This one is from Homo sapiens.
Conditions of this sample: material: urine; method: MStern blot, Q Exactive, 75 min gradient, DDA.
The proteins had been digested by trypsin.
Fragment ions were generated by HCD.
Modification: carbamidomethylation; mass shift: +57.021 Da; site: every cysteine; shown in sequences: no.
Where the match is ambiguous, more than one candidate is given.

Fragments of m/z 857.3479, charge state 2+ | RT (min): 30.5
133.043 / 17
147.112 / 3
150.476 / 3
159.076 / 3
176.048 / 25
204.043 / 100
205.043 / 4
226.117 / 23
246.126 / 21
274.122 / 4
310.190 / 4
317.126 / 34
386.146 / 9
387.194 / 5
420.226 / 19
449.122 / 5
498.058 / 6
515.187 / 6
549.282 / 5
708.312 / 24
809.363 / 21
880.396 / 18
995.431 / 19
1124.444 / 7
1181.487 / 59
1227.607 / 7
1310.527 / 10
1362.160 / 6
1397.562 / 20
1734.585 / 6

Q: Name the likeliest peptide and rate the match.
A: (+43.01)-CISEGEDATCQCLK (99%)

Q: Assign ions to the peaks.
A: 147.11: y1 | 420.23: y3 | 708.31: y5 | 809.36: y6 | 880.40: y7 | 995.43: y8 | 1181.49: y10 | 1310.53: y11 | 1397.56: y12 | 204.04: b1 | 317.13: b2 | 386.15: b3-H2O | 515.19: b4-H2O | 176.05: a1 | 246.13: CL-CO internal | 274.12: CL internal | 449.12: CQC internal | 133.04: imm. C(cam)

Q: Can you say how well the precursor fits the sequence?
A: That is an error of +0.5 ppm, since the calculated m/z is 857.3475.

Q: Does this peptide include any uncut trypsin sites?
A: None.

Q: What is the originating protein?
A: Pro-epidermal growth factor (EGF, P01133), residues 846 to 859.